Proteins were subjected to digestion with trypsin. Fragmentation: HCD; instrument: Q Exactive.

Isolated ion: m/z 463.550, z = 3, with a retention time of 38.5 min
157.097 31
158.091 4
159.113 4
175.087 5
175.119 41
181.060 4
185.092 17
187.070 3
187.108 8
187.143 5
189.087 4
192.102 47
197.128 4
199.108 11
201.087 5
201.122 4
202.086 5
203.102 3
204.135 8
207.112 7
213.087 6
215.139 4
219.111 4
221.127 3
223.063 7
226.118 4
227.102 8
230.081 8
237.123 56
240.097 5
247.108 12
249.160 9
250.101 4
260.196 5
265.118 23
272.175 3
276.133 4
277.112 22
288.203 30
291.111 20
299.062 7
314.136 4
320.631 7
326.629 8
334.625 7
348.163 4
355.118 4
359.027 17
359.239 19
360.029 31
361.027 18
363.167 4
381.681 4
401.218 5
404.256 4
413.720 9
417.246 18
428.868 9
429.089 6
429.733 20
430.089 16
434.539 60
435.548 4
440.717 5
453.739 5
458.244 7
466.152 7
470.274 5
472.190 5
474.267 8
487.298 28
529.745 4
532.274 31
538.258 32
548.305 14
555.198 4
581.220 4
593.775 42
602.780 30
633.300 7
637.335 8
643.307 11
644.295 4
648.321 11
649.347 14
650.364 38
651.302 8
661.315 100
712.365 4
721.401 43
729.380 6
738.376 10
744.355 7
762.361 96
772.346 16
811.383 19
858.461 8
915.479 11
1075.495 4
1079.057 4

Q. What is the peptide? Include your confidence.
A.
#1 SPEC[+57.0215]GHAYQAIR (99%)

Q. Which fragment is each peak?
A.
- a2, 157.097
- y1-NH3, 158.091
- y1, 175.119
- b2, 185.092
- y2, 288.203
- b3, 314.136
- b6^2, 334.625
- internal C[+57.0215]GH, 355.118
- y3, 359.239
- internal AYQ, 363.167
- y7^2, 429.733
- y11^3, 434.539
- y8^2, 458.244
- y4-NH3, 470.274
- y4, 487.298
- y9-NH3^2, 529.745
- y9^2, 538.258
- y10-H2O^2, 593.775
- y10^2, 602.780
- y5, 650.364
- y11^2, 651.302
- y6, 721.401
- y7, 858.461
- y8, 915.479